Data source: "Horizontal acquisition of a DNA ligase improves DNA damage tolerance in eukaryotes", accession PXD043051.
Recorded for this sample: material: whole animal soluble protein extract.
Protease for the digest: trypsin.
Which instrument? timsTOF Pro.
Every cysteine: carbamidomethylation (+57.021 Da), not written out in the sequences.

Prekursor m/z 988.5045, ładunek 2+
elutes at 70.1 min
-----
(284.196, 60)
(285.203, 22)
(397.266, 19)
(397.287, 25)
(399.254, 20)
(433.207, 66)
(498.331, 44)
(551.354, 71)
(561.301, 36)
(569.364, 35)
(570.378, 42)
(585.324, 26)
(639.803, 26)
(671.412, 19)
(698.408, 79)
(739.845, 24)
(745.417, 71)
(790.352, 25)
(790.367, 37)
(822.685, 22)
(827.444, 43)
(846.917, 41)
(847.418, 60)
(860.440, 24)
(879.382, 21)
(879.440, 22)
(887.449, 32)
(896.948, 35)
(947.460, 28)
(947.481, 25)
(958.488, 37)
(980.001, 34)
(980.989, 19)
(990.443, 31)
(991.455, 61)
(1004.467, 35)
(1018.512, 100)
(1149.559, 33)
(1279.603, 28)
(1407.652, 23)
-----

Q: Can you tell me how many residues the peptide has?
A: 18 residues.

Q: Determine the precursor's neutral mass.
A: Computed: 1974.994 Da. Method: (m/z − 1.00728) × 2.

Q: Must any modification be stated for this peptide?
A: Negative.

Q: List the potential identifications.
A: LAVLTAEEMASDALKEER (confidence 0.99)

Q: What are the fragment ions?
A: 284.20 b_3 | 397.29 b_4 | 433.21 y_3 | 498.33 b_5 | 551.35 b_6-H2O | 561.30 y_4 | 569.36 b_6 | 639.80 y_11++ | 698.41 b_7 | 739.85 y_13++ | 745.42 y_6 | 790.37 y_14++ | 827.44 b_8 | 846.92 y_15++ | 847.42 y_15++ iso1 | 860.44 y_7 | 887.45 y_16-H2O++ | 947.48 y_8 | 958.49 b_9 | 980.00 parent-NH3++ | 1018.51 y_9 | 1149.56 y_10 | 1407.65 y_12

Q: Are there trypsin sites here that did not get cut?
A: 1 left uncut: after K15.